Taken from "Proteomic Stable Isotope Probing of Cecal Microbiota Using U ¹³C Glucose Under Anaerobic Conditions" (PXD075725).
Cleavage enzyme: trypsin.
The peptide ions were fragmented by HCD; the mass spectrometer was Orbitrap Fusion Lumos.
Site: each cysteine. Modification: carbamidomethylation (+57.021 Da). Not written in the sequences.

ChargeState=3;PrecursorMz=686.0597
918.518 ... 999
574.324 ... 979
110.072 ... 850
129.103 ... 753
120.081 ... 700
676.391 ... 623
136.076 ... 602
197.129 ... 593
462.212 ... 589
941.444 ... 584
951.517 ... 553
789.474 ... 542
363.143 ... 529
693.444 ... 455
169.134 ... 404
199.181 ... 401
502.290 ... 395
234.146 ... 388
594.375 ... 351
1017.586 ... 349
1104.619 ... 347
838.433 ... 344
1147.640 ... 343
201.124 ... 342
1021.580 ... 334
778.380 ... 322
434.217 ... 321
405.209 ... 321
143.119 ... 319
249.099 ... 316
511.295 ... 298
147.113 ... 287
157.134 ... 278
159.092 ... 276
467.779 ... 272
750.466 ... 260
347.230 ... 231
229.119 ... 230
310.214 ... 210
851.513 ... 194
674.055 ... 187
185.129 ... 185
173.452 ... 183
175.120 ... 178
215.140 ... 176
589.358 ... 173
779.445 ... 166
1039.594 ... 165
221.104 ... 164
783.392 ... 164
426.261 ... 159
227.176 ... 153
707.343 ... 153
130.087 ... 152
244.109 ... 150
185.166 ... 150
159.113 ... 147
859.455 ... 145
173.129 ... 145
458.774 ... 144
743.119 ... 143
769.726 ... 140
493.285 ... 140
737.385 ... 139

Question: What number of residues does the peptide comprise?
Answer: 20 residues long.

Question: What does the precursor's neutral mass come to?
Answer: 2055.157 Da, the result of (m/z minus 1.00728) times 3.

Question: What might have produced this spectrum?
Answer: AGRPVLVGTTSVEISELLSK (99%)

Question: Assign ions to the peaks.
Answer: 918.518 -> y(8), 129.103 -> y(1)-H2O, 676.391 -> y(6), 789.474 -> y(7), 693.444 -> b(7), 234.146 -> y(2), 594.375 -> b(6), 1017.586 -> y(9), 1104.619 -> y(10), 1021.580 -> b(11)-H2O, 511.295 -> b(11)-H2O²⁺, 147.113 -> y(1), 467.779 -> b(10)-H2O²⁺, 750.466 -> b(8), 347.230 -> y(3), 310.214 -> int. PVL, 851.513 -> b(9), 589.358 -> y(5), 779.445 -> y(15)-H2O²⁺, 1039.594 -> b(11), 426.261 -> b(9)²⁺, 130.087 -> y(1)-NH3

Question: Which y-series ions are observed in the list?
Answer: y1, y2, y3, y5, y6, y7, y8, y9 and y10.

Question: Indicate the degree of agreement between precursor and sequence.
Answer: The theoretical m/z is 686.0598, which gives an error of -0.1 ppm.